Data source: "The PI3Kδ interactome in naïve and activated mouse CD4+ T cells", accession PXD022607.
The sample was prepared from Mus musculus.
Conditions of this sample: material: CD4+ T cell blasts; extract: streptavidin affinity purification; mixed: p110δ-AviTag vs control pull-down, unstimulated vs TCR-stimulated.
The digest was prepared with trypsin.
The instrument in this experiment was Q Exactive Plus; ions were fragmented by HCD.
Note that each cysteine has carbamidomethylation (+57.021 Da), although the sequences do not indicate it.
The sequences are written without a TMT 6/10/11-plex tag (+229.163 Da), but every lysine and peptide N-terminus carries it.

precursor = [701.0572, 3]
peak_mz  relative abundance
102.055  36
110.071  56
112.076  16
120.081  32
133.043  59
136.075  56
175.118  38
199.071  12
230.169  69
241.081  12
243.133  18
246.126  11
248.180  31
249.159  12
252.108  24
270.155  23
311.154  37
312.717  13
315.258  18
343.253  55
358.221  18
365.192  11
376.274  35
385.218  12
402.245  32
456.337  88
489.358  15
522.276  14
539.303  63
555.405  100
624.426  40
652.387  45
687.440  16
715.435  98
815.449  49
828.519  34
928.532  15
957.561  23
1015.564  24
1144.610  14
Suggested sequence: LIVCLEESLYIHNIR (confident)
Modifications: only the fixed ones
Chemical formula: C92[13C]4H158N23[15N]O26S
Intensity explained: 79%
Bonds covered: 13 of 14
Source protein: WD repeat domain phosphoinositide-interacting protein 2 (Wipi2, Q80W47)
Position in protein: 111-125
Order not shown by the fragments: N13-I14
Marked peaks: 102.06 Imm-E; 110.07 Imm-H; 133.04 Imm-C(cam); 136.08 Imm-Y; 175.12 y1; 230.17 cleaved tag; 243.13 int LE; 252.11 int HN; 270.16 y4^2; 315.26 a1; 343.25 b1; 365.19 int IHN; 385.22 y3-NH3; 402.25 y3; 456.34 b2; 522.28 y4-NH3; 539.30 y4; 555.41 b3; 652.39 y5; 687.44 a4; 715.44 b4; 815.45 y6; 828.52 b5; 928.53 y7; 957.56 b6; 1015.56 y8; 1144.61 y9